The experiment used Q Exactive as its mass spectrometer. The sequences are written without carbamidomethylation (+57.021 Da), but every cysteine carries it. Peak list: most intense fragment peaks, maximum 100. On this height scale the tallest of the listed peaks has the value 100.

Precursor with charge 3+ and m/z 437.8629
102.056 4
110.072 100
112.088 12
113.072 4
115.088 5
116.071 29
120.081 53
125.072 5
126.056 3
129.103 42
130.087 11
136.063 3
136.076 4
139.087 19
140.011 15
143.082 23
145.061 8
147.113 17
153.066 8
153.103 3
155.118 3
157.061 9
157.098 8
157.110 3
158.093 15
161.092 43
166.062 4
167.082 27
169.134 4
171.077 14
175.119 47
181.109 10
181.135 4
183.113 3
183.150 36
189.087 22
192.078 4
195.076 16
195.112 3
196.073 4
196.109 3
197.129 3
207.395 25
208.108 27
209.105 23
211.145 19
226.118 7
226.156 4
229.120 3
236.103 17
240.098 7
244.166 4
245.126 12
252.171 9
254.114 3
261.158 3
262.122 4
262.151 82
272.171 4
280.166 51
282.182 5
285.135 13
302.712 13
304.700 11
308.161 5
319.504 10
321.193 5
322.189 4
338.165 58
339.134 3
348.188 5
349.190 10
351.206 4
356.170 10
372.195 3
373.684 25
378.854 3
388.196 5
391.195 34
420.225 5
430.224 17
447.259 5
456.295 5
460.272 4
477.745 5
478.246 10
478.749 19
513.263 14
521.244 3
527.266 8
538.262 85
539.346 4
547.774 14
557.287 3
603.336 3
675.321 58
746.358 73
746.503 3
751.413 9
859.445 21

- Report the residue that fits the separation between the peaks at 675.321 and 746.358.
  Gap 71.037: alanine (A), residue mass 71.037.

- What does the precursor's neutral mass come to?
  It comes to 1310.567 Da, via (m/z − 1.00728) × 3.

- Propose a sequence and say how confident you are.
    TSS[Phospho]PLAHFESR [very likely]

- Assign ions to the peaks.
  * 102.056 = Imm-E
* 110.072 = Imm-H
* 112.088 = Imm-R-NH3
* 120.081 = Imm-F
* 157.110 = y1-H2O
* 158.093 = y1-NH3
* 161.092 = a2
* 171.077 = b2-H2O
* 175.119 = y1
* 181.109 = int. AH-CO
* 183.150 = int. PL-CO
* 189.087 = b2
* 209.105 = int. AH
* 211.145 = int. PL
* 245.126 = y2-NH3
* 262.151 = y2
* 282.182 = int. PLA
* 285.135 = int. HF
* 319.504 = y8+++
* 322.189 = int. LAH
* 338.165 = y5++
* 356.170 = int. AHF
* 373.684 = y6++
* 391.195 = y3
* 430.224 = y7++
* 478.749 = y8++
* 513.263 = y9-H3PO4++
* 538.262 = y4
* 675.321 = y5
* 746.358 = y6
* 859.445 = y7